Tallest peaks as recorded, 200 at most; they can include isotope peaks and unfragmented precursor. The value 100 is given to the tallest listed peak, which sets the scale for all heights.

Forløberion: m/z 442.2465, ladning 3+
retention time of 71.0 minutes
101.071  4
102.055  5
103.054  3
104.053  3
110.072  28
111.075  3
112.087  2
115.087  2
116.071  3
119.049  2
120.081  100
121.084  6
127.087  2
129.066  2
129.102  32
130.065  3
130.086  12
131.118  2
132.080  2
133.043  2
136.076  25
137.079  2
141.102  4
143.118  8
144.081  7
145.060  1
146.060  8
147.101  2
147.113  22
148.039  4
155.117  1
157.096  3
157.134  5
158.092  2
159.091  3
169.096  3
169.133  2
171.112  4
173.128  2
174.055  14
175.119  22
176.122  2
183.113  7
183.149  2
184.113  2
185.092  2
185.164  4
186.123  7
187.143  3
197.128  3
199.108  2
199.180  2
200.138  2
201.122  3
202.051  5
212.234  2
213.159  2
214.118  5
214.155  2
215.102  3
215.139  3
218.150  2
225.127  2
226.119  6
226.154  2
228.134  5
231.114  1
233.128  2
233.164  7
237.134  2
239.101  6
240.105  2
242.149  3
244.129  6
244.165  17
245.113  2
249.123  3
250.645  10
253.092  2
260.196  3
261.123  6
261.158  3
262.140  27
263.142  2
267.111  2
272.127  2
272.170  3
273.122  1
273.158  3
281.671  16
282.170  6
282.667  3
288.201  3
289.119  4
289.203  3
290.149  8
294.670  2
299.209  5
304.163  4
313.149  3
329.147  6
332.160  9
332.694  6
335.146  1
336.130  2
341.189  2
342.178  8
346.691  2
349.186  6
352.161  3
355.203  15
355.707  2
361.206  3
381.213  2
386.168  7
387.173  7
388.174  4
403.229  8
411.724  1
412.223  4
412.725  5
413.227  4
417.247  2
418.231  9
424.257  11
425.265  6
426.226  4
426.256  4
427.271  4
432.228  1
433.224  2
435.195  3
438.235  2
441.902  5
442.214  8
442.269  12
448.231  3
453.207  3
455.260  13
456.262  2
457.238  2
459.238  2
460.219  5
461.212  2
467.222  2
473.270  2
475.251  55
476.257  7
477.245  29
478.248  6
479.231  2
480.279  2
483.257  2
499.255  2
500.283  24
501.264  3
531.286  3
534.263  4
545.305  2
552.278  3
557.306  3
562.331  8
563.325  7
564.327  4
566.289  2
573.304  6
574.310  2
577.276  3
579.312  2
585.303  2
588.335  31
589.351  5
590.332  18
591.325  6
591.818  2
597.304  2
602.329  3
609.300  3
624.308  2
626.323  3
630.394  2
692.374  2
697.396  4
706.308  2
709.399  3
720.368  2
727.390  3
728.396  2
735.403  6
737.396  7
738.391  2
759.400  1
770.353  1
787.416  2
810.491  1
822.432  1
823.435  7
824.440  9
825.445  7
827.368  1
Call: YK[Carbamidomethyl]QIFLGGVDK
P(correct): 0.50
Competing matches: [Carbamidomethyl]-YKQIFLGGVDK (0.20); anything else (0.30)
Ion assignments, assuming the first:
m/z 147.113: y1
m/z 262.140: y2
m/z 361.206: y3
m/z 418.231: y4
m/z 475.251: y5
m/z 588.335: y6
m/z 294.670: y6^2
m/z 735.403: y7
m/z 349.186: b2
m/z 477.245: b3
m/z 590.332: b4
m/z 737.396: b5
m/z 129.102: y1-H2O
m/z 130.086: y1-NH3
m/z 244.129: y2-H2O
m/z 245.113: y2-NH3
m/z 457.238: y5-H2O
m/z 332.160: b2-NH3
m/z 459.238: b3-H2O
m/z 460.219: b3-NH3
m/z 573.304: b4-NH3
m/z 720.368: b5-NH3
m/z 562.331: a4
m/z 709.399: a5
m/z 143.118: internal LG-CO
m/z 157.096: internal GV
m/z 171.112: internal LG
m/z 214.118: internal GGV
m/z 214.155: internal QI-CO
m/z 215.102: internal VD
m/z 228.134: internal LGG
m/z 233.164: internal IF-CO
m/z 242.149: internal QI
m/z 261.158: internal IF
m/z 329.147: internal GGVD
m/z 101.071: imm. Q
m/z 120.081: imm. F
m/z 136.076: imm. Y
m/z 121.084: imm. F+i
m/z 137.079: imm. Y+i
m/z 263.142: y2+i
m/z 476.257: y5+i
m/z 478.248: b3+i
m/z 574.310: b4-NH3+i

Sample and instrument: Source organism: Mus musculus. Sample conditions: genotype: wild type; material: heart; extract: integral membrane fraction (carbonate-extracted); time: adult. Protein cleavage by trypsin.